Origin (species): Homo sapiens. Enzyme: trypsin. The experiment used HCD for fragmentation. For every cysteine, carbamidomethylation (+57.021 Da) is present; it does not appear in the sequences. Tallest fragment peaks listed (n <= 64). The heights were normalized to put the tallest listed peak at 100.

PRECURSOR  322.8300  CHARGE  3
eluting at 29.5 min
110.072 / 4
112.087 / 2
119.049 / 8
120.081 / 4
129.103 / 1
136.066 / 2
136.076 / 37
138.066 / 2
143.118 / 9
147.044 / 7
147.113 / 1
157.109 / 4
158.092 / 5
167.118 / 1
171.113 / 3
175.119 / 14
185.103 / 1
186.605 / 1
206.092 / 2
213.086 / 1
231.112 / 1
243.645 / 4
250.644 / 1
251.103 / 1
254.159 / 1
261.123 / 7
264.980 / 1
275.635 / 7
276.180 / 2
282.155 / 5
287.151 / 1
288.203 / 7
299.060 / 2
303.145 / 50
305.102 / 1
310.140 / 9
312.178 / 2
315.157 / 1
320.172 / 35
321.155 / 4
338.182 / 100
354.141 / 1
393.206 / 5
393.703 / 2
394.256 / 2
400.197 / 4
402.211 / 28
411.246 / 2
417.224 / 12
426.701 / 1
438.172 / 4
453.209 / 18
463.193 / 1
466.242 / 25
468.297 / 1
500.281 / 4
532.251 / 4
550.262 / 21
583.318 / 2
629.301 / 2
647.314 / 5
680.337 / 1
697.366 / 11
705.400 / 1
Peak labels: y1 = 175.119, y2 = 338.182, y3 = 453.209, y4 = 550.262, y4++ = 275.635, y5 = 647.314, y6++ = 402.211, b2 = 320.172, b3 = 417.224, b5 = 629.301, b5++ = 315.157, y1-H2O = 157.109, y1-NH3 = 158.092, y2-NH3 = 321.155, y4-H2O = 532.251, y6-H2O++ = 393.206, y6-NH3++ = 393.703, b2-NH3 = 303.145, b3-NH3 = 400.197, PD internal = 213.086, RP internal = 254.159, PPD internal = 310.140, RPPD internal = 466.242, R-NH3 immonium = 112.087, Y immonium = 136.076
Possible peptides:
#1 YRPPDYR, 90%
Modifications: none; Formula: C44H63N13O12; Calculated monoisotopic mass: 965.4719 Da; Intensity explained: 78%; Bonds covered: 6 of 6; Source protein: Insulin-like growth factor 1 receptor (IGF1R, P08069); Measured neutral mass: 965.468 Da